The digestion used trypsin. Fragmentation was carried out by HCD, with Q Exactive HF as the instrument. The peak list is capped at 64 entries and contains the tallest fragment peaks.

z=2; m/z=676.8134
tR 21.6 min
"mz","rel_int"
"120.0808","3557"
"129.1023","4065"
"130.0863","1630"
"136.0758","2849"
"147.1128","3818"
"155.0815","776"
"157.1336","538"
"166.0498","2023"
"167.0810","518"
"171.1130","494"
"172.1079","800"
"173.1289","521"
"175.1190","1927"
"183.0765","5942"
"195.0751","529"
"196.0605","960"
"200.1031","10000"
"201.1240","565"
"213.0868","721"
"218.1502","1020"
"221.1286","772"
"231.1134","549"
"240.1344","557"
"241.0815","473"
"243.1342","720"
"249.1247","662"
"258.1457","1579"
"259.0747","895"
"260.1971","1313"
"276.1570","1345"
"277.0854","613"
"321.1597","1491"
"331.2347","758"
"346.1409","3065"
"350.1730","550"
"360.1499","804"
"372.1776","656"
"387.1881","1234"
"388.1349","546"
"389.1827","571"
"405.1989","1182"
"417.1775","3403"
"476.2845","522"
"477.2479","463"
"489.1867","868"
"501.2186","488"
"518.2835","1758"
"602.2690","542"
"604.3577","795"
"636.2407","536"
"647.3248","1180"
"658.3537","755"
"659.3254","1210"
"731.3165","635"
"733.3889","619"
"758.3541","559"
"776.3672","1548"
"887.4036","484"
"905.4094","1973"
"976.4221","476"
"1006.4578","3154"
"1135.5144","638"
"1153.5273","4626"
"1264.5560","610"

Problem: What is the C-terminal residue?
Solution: Lysine, i.e. K.

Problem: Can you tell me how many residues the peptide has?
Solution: Its length is 11 residues.

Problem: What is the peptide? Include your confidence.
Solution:
1) AQFTEEELEEK (prob. 0.99)

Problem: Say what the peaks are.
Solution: 147.1128 -> y1, 276.1570 -> y2, 405.1989 -> y3, 518.2835 -> y4, 647.3248 -> y5, 776.3672 -> y6, 905.4094 -> y7, 1006.4578 -> y8, 1153.5273 -> y9, 200.1031 -> b2, 129.1023 -> y1-H2O, 130.0863 -> y1-NH3, 258.1457 -> y2-H2O, 387.1881 -> y3-H2O, 758.3541 -> y6-H2O, 887.4036 -> y7-H2O, 1135.5144 -> y9-H2O, 1264.5560 -> y10-NH3, 183.0765 -> b2-NH3, 172.1079 -> a2, 221.1286 -> internal FT-CO, 231.1134 -> internal FT-H2O, 243.1342 -> internal EL, 249.1247 -> internal FT, 372.1776 -> internal EEL, 388.1349 -> internal EEE, 489.1867 -> internal TEEE, 501.2186 -> internal EEEL, 120.0808 -> immonium F

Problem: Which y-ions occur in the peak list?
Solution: y1, y2, y3, y4, y5, y6, y7, y8 and y9.

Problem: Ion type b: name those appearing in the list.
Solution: b2.

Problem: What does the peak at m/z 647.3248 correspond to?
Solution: The ion at m/z 647.3248 is y5, corresponding to the last 5 residues (ELEEK), charge 1+.